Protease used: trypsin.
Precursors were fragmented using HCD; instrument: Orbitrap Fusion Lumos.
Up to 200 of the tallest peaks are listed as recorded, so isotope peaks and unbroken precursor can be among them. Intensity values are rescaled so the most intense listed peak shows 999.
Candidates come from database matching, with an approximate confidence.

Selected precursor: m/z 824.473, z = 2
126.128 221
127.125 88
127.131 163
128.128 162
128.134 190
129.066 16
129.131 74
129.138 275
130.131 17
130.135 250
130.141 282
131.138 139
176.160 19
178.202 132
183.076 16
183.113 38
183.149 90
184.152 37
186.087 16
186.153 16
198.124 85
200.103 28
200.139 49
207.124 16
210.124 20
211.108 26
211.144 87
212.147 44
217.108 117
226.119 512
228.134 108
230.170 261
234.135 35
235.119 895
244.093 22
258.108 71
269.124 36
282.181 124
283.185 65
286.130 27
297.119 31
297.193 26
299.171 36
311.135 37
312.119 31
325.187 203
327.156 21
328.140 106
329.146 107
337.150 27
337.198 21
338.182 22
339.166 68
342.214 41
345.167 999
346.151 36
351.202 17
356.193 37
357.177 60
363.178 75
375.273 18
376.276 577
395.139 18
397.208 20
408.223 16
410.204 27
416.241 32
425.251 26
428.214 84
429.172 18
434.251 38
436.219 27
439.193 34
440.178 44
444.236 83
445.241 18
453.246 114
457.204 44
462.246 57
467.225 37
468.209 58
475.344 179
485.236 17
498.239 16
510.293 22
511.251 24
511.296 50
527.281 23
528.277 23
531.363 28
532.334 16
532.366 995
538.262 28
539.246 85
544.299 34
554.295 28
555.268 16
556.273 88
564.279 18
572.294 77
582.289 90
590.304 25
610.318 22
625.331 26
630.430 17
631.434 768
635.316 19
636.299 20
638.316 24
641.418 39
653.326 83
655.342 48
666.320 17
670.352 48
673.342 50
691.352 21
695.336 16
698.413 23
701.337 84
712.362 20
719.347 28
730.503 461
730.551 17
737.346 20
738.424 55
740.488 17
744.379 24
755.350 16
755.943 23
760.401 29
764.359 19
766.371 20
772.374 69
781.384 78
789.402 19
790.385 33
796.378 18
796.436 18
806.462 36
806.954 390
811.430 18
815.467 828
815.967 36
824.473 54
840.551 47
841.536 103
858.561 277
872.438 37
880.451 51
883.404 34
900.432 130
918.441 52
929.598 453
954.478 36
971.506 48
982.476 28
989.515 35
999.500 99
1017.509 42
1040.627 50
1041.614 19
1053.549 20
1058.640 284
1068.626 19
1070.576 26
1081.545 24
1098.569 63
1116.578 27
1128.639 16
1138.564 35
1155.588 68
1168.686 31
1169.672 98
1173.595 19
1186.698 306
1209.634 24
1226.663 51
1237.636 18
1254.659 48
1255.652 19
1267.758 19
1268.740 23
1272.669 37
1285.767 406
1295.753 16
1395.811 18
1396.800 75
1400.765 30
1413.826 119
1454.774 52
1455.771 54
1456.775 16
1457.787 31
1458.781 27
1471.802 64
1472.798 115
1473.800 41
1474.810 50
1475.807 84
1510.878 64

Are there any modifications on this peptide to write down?
Yes. To be listed: a TMT 6/10/11-plex tag on K13.

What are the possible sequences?
* HPQVQEAQVVGVK(tmt) | 99%

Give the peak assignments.
376.276  y1 +K(tmt)
475.344  y2 +V
532.366  y3 +G
631.434  y4 +V
730.503  y5 +V
858.561  y6 +Q
929.598  y7 +A
1058.640  y8 +E
1186.698  y9 +Q
1285.767  y10 +V
1413.826  y11 +Q
1510.878  y12 +P
755.943  y12^2
235.119  b2 +HP
363.178  b3 +Q
462.246  b4 +V
590.304  b5 +Q
719.347  b6 +E
790.385  b7 +A
918.441  b8 +Q
1017.509  b9 +V
1116.578  b10 +V
1173.595  b11 +G
1272.669  b12 +V
841.536  y6-NH3
1040.627  y8-H2O
1041.614  y8-NH3
1168.686  y9-H2O
1169.672  y9-NH3
1267.758  y10-H2O
1268.740  y10-NH3
1395.811  y11-H2O
1396.800  y11-NH3
698.413  y11-H2O^2
217.108  b2-H2O
345.167  b3-H2O
346.151  b3-NH3
444.236  b4-H2O
572.294  b5-H2O
701.337  b6-H2O
772.374  b7-H2O
900.432  b8-H2O
999.500  b9-H2O
1098.569  b10-H2O
1155.588  b11-H2O
1254.659  b12-H2O
207.124  a2
434.251  a4
691.352  a6
989.515  a9
815.467  prec-H2O^2
824.473  prec^2
198.124  int. PQ-CO
200.103  int. AQ
200.139  int. QV-CO
226.119  int. PQ
228.134  int. QV
258.108  int. QE
299.171  int. AQV
311.135  int. QEA-H2O
325.187  int. PQV
329.146  int. QEA
339.166  int. VQE-H2O
356.193  int. QVQ
357.177  int. VQE
428.214  int. VQEA
453.246  int. PQVQ
457.204  int. QEAQ
485.236  int. QVQE
582.289  int. PQVQE
653.326  int. PQVQEA
230.170  cleaved tag
126.128  reporter ion
127.125  reporter ion
127.131  reporter ion
128.128  reporter ion
128.134  reporter ion
129.131  reporter ion
129.138  reporter ion
130.131  reporter ion
130.135  reporter ion
130.141  reporter ion
131.138  reporter ion
445.241  b4-H2O+i
815.967  prec-H2O^2+i
1255.652  b12-H2O+i

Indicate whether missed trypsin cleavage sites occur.
No missed cleavages.

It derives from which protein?
Medium-chain acyl-CoA ligase ACSF2, mitochondrial (Acsf2, Q8VCW8), residues 532 to 544.

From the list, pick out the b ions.
b2, b3, b4, b5, b6, b7, b8, b9, b10, b11 and b12.

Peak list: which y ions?
y1, y2, y3, y4, y5, y6, y7, y8, y9, y10, y11 and y12.